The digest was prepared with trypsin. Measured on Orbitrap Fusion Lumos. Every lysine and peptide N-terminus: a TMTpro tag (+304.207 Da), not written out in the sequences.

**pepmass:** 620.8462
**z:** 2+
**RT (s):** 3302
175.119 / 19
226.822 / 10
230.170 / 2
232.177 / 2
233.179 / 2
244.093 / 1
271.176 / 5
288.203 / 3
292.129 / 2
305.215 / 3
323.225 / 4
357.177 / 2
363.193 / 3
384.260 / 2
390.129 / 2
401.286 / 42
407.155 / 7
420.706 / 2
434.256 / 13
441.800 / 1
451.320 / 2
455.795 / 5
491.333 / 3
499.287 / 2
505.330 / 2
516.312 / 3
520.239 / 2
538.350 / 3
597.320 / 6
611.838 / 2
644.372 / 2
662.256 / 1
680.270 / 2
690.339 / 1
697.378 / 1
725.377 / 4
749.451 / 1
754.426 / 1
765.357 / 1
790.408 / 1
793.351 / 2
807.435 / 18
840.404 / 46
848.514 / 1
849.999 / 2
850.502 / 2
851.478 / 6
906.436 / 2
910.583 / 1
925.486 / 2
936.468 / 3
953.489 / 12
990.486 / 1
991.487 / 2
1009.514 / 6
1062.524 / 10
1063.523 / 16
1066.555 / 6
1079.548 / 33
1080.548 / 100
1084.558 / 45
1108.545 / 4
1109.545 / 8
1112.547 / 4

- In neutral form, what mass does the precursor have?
  Neutral mass = 2 × (m/z − 1.00728) = 1239.678 Da.

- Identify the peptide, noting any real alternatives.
  1. EYQDIIR	99%

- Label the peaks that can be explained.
  175.12 [y1], 271.18 [y2-NH3], 288.20 [y2], 305.22 [cleaved tag], 357.18 [QDI internal], 384.26 [y3-NH3], 401.29 [y3], 407.16 [YQD internal], 434.26 [b1], 499.29 [y4-NH3], 516.31 [y4], 520.24 [YQDI internal], 597.32 [b2], 611.84 [prec-H2O++], 644.37 [y5], 697.38 [a3], 725.38 [b3], 790.41 [y6-NH3], 807.44 [y6], 840.40 [b4], 936.47 [b5-NH3], 953.49 [b5]

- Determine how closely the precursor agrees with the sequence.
  Taking 620.8465 as the calculated m/z, the error equals -0.4 ppm.

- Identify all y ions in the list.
  y1, y2, y3, y4, y5 and y6.

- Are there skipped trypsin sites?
  Zero.